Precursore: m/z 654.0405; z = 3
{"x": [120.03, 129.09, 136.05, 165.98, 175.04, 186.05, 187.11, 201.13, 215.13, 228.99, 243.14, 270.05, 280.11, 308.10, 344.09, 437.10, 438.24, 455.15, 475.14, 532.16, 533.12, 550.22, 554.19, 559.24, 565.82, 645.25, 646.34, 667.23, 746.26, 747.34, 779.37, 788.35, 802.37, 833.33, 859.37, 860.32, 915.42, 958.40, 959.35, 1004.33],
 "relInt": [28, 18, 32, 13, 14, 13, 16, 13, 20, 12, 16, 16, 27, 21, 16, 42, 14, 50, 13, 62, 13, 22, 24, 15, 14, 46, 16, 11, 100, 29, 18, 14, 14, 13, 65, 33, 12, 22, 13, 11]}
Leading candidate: LELAPKPPPALTNAVSWR
Probability: 60%
Alternative assignments: none found
Precursor neutral mass: 1959.100 Da
Peak labels: [(175.04, "y1"), (215.13, "a2"), (243.14, "b2"), (344.09, "y2-NH3"), (833.33, "y7"), (859.37, "y16^2+")]

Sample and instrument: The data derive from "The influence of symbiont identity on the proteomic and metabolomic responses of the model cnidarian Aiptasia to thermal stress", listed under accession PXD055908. Sampled organism(s): Exaiptasia diaphana. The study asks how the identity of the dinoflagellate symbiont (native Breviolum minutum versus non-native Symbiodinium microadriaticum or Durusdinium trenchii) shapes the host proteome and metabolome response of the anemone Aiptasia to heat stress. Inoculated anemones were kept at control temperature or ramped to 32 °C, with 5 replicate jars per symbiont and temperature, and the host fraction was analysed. Proteolysis was carried out with trypsin. Fragmentation: HCD; instrument: Orbitrap Fusion Lumos. The fragment scans are low resolution (about ±0.5 m/z).